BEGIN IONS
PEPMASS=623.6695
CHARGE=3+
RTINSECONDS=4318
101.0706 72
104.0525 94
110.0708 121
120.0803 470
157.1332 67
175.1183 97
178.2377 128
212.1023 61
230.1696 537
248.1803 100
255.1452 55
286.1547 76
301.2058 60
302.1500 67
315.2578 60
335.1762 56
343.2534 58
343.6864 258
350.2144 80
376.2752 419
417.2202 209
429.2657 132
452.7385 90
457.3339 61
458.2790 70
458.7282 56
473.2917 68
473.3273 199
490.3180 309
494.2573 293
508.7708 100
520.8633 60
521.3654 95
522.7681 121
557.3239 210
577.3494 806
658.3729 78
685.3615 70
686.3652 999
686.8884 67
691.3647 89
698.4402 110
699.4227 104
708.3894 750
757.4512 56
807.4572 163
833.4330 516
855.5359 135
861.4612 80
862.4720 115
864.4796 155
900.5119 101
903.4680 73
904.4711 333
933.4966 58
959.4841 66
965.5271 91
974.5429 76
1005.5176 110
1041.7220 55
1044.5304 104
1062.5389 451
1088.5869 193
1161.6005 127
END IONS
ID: (tmt)-AQQEFATGVMSNK(tmt)
Confidence in the match: 0.99
Mods: a TMT 6/10/11-plex tag on the N-terminus and a TMT 6/10/11-plex tag on K13; Elemental formula: C75[13C]8H135N19[15N]2O25S; Calculated monoisotopic mass: 1867.9868 Da; Error: -0.1 ppm; Share of listed intensity explained: 64%; Backbone bonds with an ion: 12 of 12; Species: Felis catus; Neutral mass: 1867.987 Da; Stretches of unproven order: none
Labelled peaks: 101.07 Imm-Q, 104.05 Imm-M, 120.08 Imm-F, 230.17 tag ion, 301.21 b1+, 376.28 y1+, 429.27 b2+, 473.29 y2-NH3+, 490.32 y2+, 557.32 b3+, 577.35 y3+, 658.37 a4+, 686.37 b4+, 691.36 y4-NH3+, 708.39 y4+, 807.46 y5+, 833.43 b5+, 864.48 y6+, 904.47 b6+, 965.53 y7+, 1005.52 b7+, 1044.53 b8-H2O+, 1062.54 b8+, 1161.60 b9+

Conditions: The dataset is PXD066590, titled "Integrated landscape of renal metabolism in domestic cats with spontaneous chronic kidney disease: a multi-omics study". Origin (species): Felis catus. The study profiles metabolic reprogramming in the kidneys of domestic cats with spontaneous chronic kidney disease, comparing healthy controls, early-stage (IRIS 1/2) and late-stage (IRIS 3/4) CKD. Renal cortex and medulla proteomes were measured with TMT 6-plex multiplexing, with pooled reference channels in every set, alongside serum metabolomics and tissue RNA-seq. Proteins were cut into peptides with trypsin. Data acquired on Orbitrap Fusion Lumos.